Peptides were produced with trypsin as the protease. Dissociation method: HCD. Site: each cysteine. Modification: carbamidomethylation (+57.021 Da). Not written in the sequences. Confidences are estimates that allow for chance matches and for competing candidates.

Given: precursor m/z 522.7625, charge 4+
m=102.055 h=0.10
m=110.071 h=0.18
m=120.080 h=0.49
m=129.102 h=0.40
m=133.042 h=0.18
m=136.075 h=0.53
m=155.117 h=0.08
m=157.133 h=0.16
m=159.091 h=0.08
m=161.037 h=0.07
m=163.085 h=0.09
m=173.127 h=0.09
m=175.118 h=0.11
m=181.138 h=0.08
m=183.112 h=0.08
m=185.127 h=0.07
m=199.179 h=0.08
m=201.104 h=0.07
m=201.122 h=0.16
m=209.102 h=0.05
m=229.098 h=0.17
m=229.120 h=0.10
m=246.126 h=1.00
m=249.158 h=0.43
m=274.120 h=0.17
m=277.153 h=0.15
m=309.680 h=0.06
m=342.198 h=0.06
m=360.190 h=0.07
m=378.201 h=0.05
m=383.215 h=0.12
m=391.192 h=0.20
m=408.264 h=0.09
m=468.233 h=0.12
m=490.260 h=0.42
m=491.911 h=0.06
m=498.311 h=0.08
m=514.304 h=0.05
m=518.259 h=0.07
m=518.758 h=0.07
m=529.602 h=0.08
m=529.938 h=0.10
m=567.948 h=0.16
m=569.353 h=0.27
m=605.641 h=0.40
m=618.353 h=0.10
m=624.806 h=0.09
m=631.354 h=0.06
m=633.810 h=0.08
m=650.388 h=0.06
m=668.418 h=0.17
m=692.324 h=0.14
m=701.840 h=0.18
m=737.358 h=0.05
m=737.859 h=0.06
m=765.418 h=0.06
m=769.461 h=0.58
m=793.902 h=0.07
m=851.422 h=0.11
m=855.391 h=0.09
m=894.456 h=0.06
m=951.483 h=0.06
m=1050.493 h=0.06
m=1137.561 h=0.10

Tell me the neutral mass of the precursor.
In daltons, 2087.021, from (m/z − 1.00728) × 4.

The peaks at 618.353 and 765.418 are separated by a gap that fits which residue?
A difference of 147.065 is observed; it matches phenylalanine (F), residue mass 147.068.

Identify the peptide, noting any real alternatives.
CILDLAHQWGEFKVSER, 0.99

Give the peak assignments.
102.06 imm E, 110.07 imm H, 120.08 imm F, 133.04 a1, 157.13 internal LA-CO, 159.09 imm W, 175.12 y1, 185.13 internal LA, 201.12 internal LD-CO, 209.10 internal AH, 229.12 internal LD, 246.13 a2, 274.12 b2, 309.68 y5++, 342.20 internal ILD, 383.22 y6++, 391.19 y3, 468.23 y11+++, 490.26 y4, 491.91 y12+++, 518.26 precursor-H2O++++, 529.60 y13+++, 529.94 y13+++ iso1, 567.95 y14+++, 605.64 y15+++, 618.35 y5, 624.81 y10-NH3++, 701.84 y11++, 737.36 y12++, 737.86 y12++ iso1, 765.42 y6, 793.90 y13++, 851.42 y14++, 894.46 y7, 951.48 b8, 1137.56 b9

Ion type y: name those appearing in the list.
y1, y3, y4, y5, y6, y7, y11, y12, y13, y14 and y15.